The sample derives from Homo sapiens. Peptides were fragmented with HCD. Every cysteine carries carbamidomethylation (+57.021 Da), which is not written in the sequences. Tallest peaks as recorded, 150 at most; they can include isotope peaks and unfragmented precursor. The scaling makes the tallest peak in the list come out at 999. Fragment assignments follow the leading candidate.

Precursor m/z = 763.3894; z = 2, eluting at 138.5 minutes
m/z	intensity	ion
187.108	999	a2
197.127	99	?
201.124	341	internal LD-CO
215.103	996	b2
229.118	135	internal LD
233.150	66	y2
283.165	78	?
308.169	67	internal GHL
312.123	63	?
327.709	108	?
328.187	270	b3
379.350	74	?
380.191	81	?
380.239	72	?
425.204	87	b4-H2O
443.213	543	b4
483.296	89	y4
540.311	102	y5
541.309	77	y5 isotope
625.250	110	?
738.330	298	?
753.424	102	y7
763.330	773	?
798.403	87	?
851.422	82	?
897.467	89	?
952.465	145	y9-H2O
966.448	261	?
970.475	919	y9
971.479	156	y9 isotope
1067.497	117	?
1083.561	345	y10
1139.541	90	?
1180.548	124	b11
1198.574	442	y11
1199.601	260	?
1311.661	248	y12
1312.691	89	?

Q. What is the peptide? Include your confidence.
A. DVLDLGCNVGHLTL, 99%

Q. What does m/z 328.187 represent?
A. m/z 328.187, ion b3, the first 3 residues (DVL), charge 1+.

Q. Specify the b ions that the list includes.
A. b2, b3, b4 and b11.

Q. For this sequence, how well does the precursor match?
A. theoretical_mz=763.3876; error=+2.4 ppm.